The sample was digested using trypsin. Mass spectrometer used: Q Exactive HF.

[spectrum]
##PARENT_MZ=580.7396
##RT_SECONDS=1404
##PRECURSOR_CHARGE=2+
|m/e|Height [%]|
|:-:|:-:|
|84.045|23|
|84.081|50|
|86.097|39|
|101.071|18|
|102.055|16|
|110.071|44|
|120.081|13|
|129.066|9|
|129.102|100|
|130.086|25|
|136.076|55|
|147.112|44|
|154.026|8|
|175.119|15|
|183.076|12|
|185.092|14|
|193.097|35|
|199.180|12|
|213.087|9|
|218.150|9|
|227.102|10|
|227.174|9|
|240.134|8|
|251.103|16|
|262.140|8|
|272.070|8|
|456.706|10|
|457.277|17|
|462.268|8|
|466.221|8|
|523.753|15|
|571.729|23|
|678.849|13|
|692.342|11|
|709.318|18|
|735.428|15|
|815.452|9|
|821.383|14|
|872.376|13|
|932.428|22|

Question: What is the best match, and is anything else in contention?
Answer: QC(+57.02)YSSC(+57.02)LDK
Estimated probability: 0.99

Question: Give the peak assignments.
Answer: 84.045 imm. Q-NH3, 84.081 imm. K-NH3, 86.097 imm. L/I, 101.071 a1, 129.102 y1-H2O, 130.086 y1-NH3, 136.076 imm. Y, 147.112 y1, 262.140 y2, 272.070 b2-NH3, 571.729 p-H2O++, 709.318 y6, 872.376 y7

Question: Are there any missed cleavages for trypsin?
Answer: None present.

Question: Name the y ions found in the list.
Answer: y1, y2, y6 and y7.

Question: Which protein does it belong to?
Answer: FAM193 C-terminal domain-containing protein (A0A7M7QED0), residues 501 to 509 (not unique: other genes encoding it, 3).